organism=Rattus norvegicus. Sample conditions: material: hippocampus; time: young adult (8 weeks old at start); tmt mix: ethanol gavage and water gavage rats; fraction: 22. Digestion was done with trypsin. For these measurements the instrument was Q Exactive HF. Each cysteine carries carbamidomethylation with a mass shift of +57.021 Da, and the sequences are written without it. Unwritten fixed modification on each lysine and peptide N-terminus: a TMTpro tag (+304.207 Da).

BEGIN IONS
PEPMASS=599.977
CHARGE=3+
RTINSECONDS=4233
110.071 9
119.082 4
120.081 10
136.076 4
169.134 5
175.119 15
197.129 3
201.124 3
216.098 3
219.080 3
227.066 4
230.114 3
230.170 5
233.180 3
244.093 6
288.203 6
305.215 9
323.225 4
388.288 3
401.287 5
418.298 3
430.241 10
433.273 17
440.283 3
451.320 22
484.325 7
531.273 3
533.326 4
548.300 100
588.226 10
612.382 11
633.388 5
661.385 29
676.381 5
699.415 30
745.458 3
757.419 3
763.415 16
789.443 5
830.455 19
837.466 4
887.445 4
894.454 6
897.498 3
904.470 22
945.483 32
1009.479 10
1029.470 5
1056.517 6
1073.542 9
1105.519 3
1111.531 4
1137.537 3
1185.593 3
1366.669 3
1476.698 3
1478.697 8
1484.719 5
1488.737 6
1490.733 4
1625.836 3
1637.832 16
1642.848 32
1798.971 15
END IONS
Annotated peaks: 175.119 [y1], 288.203 [y2], 401.287 [y3], 676.381 [y5], 763.415 [y6], 894.454 [y7], 1009.479 [y8], 1137.537 [y9], 433.273 [b1], 548.300 [b2], 661.385 [b3], 789.443 [b4], 904.470 [b5], 484.325 [y4-CH4SO], 612.382 [y5-CH4SO], 699.415 [y6-CH4SO], 830.455 [y7-CH4SO], 945.483 [y8-CH4SO], 1073.542 [y9-CH4SO], 531.273 [b2-NH3], 887.445 [b5-NH3], 1105.519 [b7-NH3], 633.388 [a3], 216.098 [internal SQ], 219.080 [internal MS], 244.093 [internal QD], 305.215 [whole tag]
First choice: QDLQDMSQM(ox)ILR 99%
Modified residues: oxidation on M9
Molecular formula: C68[13C]7H129N19[15N]2O25S2
Backbone bonds with an ion: 10 of 11
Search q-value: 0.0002
Source protein: Protein-arginine deiminase type-2 (Padi2, P20717)
Order not shown by the fragments: Q8-M9